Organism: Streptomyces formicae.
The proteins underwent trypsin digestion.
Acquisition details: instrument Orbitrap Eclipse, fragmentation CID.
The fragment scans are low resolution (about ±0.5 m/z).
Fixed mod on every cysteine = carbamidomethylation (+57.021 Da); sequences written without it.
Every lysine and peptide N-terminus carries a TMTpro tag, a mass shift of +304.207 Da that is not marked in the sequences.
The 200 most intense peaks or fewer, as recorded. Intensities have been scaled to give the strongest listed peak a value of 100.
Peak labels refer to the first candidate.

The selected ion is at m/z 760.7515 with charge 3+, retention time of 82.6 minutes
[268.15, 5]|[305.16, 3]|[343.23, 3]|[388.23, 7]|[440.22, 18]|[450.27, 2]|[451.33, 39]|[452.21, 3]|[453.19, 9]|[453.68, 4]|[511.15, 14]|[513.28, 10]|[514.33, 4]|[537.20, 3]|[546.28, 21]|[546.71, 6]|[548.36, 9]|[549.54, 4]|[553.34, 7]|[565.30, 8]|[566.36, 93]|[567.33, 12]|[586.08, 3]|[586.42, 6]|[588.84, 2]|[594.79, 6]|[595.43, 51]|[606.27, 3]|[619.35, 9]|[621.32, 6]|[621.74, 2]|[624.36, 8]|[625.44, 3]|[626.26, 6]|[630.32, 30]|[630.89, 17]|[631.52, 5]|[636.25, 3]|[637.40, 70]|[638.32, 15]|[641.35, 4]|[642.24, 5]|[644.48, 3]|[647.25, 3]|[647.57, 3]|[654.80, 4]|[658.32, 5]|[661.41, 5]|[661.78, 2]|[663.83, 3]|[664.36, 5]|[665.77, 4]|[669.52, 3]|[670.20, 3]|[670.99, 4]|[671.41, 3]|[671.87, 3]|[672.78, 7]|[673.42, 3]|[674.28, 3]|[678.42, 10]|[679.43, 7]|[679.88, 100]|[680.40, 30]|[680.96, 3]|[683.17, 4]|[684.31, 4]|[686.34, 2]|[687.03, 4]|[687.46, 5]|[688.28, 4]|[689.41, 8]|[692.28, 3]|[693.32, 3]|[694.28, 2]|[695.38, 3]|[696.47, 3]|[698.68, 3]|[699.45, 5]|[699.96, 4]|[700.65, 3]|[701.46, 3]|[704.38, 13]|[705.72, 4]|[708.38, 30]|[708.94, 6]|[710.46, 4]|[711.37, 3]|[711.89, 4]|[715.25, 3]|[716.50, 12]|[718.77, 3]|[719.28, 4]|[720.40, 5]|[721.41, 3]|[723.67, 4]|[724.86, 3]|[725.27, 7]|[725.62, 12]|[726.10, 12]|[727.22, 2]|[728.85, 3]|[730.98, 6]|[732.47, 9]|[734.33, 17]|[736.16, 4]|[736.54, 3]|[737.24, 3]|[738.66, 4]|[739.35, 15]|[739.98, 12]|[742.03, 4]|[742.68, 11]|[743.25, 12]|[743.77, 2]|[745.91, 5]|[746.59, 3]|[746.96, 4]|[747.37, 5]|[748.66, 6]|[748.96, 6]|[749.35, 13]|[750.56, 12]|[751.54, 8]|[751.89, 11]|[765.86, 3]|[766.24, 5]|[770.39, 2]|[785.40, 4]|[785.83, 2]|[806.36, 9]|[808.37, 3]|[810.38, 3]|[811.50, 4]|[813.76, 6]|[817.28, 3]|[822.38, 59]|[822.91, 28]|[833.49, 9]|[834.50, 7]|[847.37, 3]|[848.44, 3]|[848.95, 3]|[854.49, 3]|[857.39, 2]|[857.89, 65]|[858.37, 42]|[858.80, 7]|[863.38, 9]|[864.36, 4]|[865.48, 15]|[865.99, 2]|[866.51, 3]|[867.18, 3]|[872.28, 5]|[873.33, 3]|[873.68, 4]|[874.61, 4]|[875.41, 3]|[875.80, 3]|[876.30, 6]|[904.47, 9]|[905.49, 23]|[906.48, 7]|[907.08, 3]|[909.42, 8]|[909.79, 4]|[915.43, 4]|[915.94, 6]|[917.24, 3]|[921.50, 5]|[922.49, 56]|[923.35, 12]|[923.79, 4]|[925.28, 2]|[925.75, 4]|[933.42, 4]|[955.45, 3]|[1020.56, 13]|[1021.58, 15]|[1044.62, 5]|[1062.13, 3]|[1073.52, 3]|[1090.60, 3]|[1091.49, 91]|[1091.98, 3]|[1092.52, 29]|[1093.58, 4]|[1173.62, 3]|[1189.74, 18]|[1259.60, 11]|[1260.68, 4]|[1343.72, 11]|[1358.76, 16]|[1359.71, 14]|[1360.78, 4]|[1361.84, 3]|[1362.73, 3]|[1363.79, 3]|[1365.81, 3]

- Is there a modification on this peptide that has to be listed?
  No modifications to list.

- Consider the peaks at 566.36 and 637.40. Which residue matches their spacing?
  The gap amounts to 71.04; the matching residue is alanine (A) at residue mass 71.04.

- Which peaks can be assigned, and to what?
  y1 +K at 451.33, y2 +D at 566.36, y3 +A at 637.40, y5 +DL at 865.48, y6 +G at 922.49, y7 +V at 1021.58, y9 +PA at 1189.74, y9++ at 595.43, y10++ +A at 630.89, b3 +MLE at 678.42, b4 +A at 749.35, b5 +G at 806.36, b6 +V at 905.49, b7 +D at 1020.56, b8 +A at 1091.49, b8++ at 546.28, b10 +PA at 1259.60, b10++ at 630.32, b11 +V at 1358.76, b11++ at 679.88, b12++ +G at 708.38, b14++ +DL at 822.38, b15++ +A at 857.89, y2-H2O at 548.36, y3-H2O at 619.35, y4-H2O at 732.47, y6-H2O at 904.47, y1 iso1 at 452.21, y2-H2O iso1 at 549.54, y2 iso1 at 567.33, y3 iso1 at 638.32, y6 iso1 at 923.35, b11 iso1 at 1359.71

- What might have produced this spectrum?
  * MLEAGVDAPAVGDLADK (0.99)

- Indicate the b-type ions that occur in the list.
  b3, b4, b5, b6, b7, b8, b10, b11, b12, b14 and b15.

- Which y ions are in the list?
  y1, y2, y3, y5, y6, y7, y9 and y10.